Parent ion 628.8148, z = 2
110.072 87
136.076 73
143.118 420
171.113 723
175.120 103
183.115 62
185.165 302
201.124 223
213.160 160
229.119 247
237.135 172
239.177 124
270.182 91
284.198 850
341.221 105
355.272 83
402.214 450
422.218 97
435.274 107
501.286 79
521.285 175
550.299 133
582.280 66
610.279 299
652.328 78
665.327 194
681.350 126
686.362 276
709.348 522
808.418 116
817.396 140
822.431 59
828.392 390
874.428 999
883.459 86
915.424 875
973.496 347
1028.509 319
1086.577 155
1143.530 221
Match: LDISYDDFIR [0.99]
PTMs: none | Molecular formula: C57H85N13O19 | Share of listed intensity explained: 28% | Bonds covered: 8 of 9 | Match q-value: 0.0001 | Protein match: Methionine--tRNA ligase (metG, A0A1M6HVC8) | Location: 85-94 | Precursor neutral mass: 1255.615 Da | Order not shown by the fragments: F8-I9
Peak annotations: [(915.42, "y7"), (828.39, "y6"), (1028.51, "y8"), (229.12, "b2"), (201.12, "a2"), (1143.53, "y9"), (665.33, "y5"), (550.30, "y4"), (435.27, "y3"), (175.12, "y1"), (136.08, "imm Y")]

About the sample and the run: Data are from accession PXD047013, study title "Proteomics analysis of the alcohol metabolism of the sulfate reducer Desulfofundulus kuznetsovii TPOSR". The origin of the sample is Desulfofundulus sp. TPOSR. The study asks which enzymes a newly isolated thermophilic sulfate reducer uses to oxidise methanol, since its methyl transferase operon is incomplete. Cells were grown with sulfate and methanol, ethanol or lactate as electron donor, in medium with or without cobalt and vitamin B12, and whole-cell proteomes were compared by label-free quantification. Experimental condition: strain: TPOSR (DSM 110707); genome: GCF_011393055.1; material: cells; treatment: lactate (20 mM) as electron donor; time: mid-exponential phase. Enzyme used for proteolysis: trypsin. For these measurements the instrument was Orbitrap Exploris 480 and fragmentation was done by HCD.